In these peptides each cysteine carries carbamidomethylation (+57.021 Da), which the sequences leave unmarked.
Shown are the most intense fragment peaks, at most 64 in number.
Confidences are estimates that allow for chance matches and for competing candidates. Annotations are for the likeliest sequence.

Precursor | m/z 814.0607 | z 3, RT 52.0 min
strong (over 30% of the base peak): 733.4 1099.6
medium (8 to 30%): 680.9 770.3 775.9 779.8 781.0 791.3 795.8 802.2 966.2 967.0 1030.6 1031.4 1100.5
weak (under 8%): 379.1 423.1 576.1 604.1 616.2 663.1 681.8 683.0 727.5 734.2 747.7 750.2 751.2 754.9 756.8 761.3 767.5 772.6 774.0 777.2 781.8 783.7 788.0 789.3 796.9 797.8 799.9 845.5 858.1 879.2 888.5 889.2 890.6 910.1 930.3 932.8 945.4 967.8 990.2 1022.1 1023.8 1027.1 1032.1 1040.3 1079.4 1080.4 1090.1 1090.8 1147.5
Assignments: y12(2+) at 680.9 | y14(2+) +AE at 781.0 | y15(2+) +E at 845.5 | y16(2+) +E at 910.1 | y17(2+) +L at 966.2 | y19(2+) +HE at 1099.6 | b3 +IQH at 379.1 | b9 at 1079.4 | b13(2+) at 775.9 | y19(3+) or b6-17 at 733.4 | y18(2+) or b18-18(2+) at 1031.4 | b9 isotope at 1080.4
Peptide call: IQHELEEAEERADIAESQ(deam)VNK isolated at M+1
Probability: 50%
Alternatives: IQHELEEAEERADIAESQVN(deam)K isolated at M+1, 40%
Neutral mass: 2439.160 Da (M+1 peak)

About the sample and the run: The enzyme used for digestion was trypsin. Dissociation method: CID. Fragment tolerance: 0.5 m/z.